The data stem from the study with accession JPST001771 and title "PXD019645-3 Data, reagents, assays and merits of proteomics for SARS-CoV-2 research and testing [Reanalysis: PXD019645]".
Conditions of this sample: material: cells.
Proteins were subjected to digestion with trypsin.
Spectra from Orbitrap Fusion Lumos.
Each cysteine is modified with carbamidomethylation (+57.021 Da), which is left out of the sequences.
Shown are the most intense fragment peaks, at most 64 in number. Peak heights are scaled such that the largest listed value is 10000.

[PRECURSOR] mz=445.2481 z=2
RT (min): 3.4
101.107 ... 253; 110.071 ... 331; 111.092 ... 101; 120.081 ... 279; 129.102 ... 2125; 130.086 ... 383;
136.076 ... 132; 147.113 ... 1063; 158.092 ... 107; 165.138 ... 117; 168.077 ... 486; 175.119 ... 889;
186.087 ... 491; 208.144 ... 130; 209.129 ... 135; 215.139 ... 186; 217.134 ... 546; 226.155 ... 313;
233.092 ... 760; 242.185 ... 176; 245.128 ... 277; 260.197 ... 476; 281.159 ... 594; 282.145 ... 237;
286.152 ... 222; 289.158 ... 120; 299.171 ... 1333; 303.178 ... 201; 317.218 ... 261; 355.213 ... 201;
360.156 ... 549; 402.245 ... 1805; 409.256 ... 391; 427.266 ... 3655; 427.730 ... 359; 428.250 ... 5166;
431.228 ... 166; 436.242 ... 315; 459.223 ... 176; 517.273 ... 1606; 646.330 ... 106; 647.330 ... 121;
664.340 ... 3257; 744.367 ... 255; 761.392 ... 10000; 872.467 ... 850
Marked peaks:
* 101.107 = a1
* 120.081 = immonium F
* 158.092 = y1-NH3
* 175.119 = y1
* 208.144 = b2-H2O
* 209.129 = b2-NH3
* 217.134 = internal PF-CO
* 226.155 = b2
* 245.128 = internal PF
* 286.152 = y2-NH3
* 303.178 = y2
* 355.213 = b3-H2O
* 360.156 = internal PFD
* 402.245 = y3
* 436.242 = precursor-H2O 2+
* 459.223 = internal PFDV
* 517.273 = y4
* 646.330 = y5-H2O
* 664.340 = y5
* 744.367 = y6-NH3
* 761.392 = y6
Shortlist:
1. KPFDVQR 99%
PTMs: none; Mass error: -0.1 ppm; Cleavages seen: 6 of 6; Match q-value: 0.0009; Measured neutral mass: 888.482 Da